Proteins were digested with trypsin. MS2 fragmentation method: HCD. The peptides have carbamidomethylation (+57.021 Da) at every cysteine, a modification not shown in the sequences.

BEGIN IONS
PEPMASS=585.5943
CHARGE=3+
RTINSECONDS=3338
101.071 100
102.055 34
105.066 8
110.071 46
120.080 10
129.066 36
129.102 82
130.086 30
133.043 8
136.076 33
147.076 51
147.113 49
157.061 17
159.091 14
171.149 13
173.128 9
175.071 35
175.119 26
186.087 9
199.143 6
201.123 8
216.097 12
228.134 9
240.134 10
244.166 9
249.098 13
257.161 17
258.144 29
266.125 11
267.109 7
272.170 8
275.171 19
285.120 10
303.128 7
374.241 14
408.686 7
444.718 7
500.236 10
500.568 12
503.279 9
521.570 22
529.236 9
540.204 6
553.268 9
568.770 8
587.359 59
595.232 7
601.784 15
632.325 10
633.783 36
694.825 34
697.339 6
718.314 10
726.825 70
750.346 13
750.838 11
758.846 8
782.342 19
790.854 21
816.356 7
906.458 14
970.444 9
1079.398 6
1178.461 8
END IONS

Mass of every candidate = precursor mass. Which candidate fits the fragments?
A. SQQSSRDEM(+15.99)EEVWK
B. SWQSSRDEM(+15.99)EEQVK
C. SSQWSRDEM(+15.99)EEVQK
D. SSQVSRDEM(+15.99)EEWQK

The answer is SSQWSRDEM(+15.99)EEVQK, option C. Matching the b and y ions to the spectrum gives 2 for A, 5 for B, 10 for C and 7 for D.

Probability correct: 99%
Peak identities: imm. Q = 101.07 | y1-H2O+ = 129.10 | y11++ = 726.83 | a2+ = 147.08 | y1+ = 147.11 | y10++ = 633.78 | b2+ = 175.07 | imm. E = 102.06 | y11-CH4SO++ = 694.83 | y1-NH3+ = 130.09 | y2-NH3+ = 258.14 | y12++ = 790.85 | y12-NH3++ = 782.34 | y2+ = 275.17 | b2-H2O+ = 157.06 | y2-H2O+ = 257.16 | y10-CH4SO++ = 601.78 | imm. W = 159.09 | y3+ = 374.24 | y5+ = 632.33 | y11-NH3++ = 718.31 | b3-H2O+ = 285.12 | y4+ = 503.28 | b3+ = 303.13